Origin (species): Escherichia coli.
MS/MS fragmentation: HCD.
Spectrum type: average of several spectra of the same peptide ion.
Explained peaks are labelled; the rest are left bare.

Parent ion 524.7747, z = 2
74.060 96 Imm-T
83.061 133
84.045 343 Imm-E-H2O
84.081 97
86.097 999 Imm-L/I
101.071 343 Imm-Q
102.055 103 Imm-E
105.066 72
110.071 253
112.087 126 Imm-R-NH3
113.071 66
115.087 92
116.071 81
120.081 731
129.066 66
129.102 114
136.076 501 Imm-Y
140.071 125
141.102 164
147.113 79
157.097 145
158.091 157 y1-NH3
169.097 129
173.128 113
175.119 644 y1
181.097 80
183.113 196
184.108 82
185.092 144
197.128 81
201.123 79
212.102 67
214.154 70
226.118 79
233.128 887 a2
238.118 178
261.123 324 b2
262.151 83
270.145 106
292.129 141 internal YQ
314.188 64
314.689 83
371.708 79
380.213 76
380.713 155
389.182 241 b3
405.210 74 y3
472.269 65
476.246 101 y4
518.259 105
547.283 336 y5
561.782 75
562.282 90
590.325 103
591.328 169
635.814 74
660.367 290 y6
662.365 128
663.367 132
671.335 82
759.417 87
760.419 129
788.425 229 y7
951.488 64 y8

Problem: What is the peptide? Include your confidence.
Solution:
  PYQIAATER (99%)